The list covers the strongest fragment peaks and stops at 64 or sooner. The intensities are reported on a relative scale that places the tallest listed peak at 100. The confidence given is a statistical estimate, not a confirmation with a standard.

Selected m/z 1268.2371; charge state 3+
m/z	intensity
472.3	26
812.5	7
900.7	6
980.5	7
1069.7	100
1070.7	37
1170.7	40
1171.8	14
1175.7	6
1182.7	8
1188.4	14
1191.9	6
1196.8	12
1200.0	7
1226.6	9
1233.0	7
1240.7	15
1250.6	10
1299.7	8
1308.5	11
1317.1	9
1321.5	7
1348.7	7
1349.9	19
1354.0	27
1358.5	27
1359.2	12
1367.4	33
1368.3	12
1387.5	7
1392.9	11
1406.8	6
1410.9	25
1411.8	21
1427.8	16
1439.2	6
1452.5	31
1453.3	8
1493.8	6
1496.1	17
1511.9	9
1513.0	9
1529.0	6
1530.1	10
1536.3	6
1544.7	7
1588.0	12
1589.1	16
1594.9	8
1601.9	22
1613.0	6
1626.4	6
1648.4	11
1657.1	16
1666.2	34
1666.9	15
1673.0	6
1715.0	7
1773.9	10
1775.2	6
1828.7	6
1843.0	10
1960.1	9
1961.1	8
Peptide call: EVTKGPAESPDEGITTTEGEGEC[Carbamidomethyl]EQ[Deamidated]TPEELEPVEK, probability 0.65
Labelled peaks:
ion	m/z
y9	1069.7
y10	1170.7
y9 isotope	1070.7
b31(2+)	1666.2
b26(2+)	1367.4
y26(2+)	1452.5
y4	472.3
b14 or y12-H2O	1410.9
b30(2+)	1601.9
y27(2+)	1496.1
b12	1240.7
y10 isotope	1171.8
b23(2+) or y21-H2O(2+)	1188.4
b18	1843.0
b25(2+)	1317.1
b15 isotope	1513.0
b15	1511.9
y11	1299.7
b16-H2O	1594.9
b8	812.5
b32(2+)	1715.0
b16	1613.0
b29-H2O(2+)	1536.3
b15-H2O	1493.8

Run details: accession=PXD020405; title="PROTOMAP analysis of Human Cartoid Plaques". Species: Homo sapiens. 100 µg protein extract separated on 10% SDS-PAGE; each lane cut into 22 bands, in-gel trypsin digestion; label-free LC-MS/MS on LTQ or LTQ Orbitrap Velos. The sample: material: carotid atherosclerotic plaque tissue; clinical group: carotid atherosclerosis; method: SDS-PAGE in-gel tryptic digest, label-free LC-MS/MS; fraction: gel band 2. Digested with trypsin. Fragmentation mode: CID. The fragment scans are low resolution (about ±0.5 m/z).